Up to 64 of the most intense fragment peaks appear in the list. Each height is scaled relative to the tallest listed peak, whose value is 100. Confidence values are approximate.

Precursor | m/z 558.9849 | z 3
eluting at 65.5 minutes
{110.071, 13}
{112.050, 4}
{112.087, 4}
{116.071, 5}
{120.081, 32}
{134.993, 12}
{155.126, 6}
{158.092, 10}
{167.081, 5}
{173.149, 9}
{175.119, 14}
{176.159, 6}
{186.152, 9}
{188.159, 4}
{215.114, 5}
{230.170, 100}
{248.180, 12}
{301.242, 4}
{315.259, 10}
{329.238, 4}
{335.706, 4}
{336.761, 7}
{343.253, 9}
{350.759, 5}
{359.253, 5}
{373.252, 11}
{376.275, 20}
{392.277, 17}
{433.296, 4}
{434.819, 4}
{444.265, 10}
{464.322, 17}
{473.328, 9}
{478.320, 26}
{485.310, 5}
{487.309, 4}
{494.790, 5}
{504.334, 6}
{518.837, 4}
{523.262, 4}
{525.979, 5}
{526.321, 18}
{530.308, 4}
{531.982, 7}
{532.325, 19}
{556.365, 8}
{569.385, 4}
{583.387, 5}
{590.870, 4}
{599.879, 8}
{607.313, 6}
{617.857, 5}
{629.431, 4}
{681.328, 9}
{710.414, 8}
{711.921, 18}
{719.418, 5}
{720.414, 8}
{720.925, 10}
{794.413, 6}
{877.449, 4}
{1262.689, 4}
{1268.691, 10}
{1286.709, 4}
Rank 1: (+229.16)-IK(+229.16)T(+79.97)LGTGSFGR
Estimated confidence: very high, 99%
Modifications: a TMT 6/10/11-plex tag on the N-terminus, a TMT 6/10/11-plex tag on K2 and phosphorylation on T3
Theoretical neutral mass: 1673.9272 Da
Precursor mass error: +3.4 ppm
Protein match: cAMP-dependent protein kinase catalytic subunit alpha (PRKACA, P17612)
Protein's organism: Homo sapiens
Observed mass: 1673.933 Da
Stretches of unproven order: G7-G10
Fragment matches: 230.170 whole tag; 120.081 imm. F; 526.321 b(5)^2; 392.277 b(3)-98^2; 175.119 y(1); 315.259 a(1); 158.092 y(1)-17; 343.253 b(1); 681.328 y(7); 599.879 b(8)-98^2; 556.365 b(7)-98^2; 794.413 y(8); 617.857 y(10)-98^2; 350.759 b(2)^2; 215.114 y(2)-17; 112.087 imm. R-17; 877.449 y(9)-98; 523.262 y(5)

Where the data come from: In terms of species, the sample is from Homo sapiens. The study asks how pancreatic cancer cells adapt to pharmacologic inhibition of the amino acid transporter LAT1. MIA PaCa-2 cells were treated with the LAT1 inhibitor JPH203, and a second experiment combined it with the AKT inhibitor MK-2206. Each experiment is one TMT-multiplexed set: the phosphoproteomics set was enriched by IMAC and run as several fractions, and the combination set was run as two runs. Proteins were cut into peptides with trypsin. The mass spectrometer was Q Exactive.